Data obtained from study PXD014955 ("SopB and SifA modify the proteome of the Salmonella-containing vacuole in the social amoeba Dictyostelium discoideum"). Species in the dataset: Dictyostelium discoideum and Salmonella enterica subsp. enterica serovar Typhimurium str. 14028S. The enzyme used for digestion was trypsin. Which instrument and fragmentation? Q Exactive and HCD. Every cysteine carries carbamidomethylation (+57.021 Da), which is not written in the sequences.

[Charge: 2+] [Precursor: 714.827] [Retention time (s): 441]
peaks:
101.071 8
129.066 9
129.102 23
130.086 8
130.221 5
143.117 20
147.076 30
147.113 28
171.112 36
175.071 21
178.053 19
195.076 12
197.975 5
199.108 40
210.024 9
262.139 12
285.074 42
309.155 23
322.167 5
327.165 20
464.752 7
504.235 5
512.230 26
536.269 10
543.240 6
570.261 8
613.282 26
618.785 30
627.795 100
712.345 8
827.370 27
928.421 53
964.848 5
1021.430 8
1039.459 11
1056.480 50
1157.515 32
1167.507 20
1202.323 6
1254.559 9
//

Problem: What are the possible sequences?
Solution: SSPTQTDVTSYDK
Confidence: 99%

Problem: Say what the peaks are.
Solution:
627.795  y11^2
928.421  y8
1056.480  y9
199.108  internal PT
171.112  internal PT-CO
1157.515  y10
147.076  a2
618.785  y11-H2O^2
147.113  y1
827.370  y7
512.230  y4
613.282  y5
129.102  y1-H2O
309.155  internal PTQ-H2O
175.071  b2
1167.507  b11
327.165  internal PTQ
262.139  y2
1039.459  y9-NH3
712.345  y6
130.086  y1-NH3
101.071  imm. Q
570.261  y10-H2O^2
543.240  internal PTQTD

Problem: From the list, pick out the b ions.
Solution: b2 and b11.